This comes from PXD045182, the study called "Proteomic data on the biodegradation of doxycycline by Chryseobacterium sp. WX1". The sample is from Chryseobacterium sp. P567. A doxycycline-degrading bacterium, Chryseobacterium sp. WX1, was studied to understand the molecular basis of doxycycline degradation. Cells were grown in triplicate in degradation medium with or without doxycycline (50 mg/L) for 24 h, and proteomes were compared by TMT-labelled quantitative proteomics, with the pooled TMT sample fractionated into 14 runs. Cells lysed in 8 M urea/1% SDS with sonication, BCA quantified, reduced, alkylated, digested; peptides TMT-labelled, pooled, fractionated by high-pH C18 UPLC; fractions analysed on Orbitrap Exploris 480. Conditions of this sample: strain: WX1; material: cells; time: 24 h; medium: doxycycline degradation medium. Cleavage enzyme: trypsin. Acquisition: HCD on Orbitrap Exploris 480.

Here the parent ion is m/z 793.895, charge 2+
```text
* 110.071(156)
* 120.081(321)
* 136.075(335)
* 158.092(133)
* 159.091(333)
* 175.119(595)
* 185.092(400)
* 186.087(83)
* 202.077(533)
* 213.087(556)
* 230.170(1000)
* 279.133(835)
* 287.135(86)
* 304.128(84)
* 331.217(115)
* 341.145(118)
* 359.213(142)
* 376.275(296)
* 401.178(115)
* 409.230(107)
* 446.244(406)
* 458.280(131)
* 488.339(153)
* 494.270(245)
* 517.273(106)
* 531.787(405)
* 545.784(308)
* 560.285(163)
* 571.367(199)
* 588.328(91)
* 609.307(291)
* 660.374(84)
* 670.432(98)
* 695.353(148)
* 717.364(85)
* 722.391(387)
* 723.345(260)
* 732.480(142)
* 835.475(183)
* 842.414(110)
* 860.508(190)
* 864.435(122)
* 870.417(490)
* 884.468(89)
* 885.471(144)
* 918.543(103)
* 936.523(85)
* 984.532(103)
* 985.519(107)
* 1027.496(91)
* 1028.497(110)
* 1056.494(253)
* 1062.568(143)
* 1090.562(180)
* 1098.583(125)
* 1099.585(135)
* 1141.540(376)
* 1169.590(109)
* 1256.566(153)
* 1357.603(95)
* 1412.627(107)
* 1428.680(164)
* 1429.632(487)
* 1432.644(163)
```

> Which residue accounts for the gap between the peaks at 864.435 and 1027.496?
Between the peaks lies a gap of 163.061, matching tyrosine (Y), for which the residue mass is 163.063.

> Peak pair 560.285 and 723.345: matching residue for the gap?
The gap is 163.060, which matches tyrosine (Y), residue mass 163.063.

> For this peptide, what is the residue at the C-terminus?
R, that is, arginine.

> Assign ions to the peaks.
120.081 immonium F; 136.075 immonium Y; 158.092 y1-NH3; 159.091 immonium W; 175.119 y1; 230.170 whole tag; 287.135 y2-NH3; 331.217 b1; 401.178 y3-NH3; 446.244 b2; 560.285 b3; 695.353 a4; 717.364 y5; 723.345 b4; 864.435 y6; 870.417 b5; 1027.496 y7; 1028.497 a6; 1056.494 b6; 1141.540 y8; 1169.590 b7; 1256.566 y9

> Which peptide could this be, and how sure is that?
- [TMT6plex]-TDNYFWLNER, high, 99%

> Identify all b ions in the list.
b1, b2, b3, b4, b5, b6 and b7.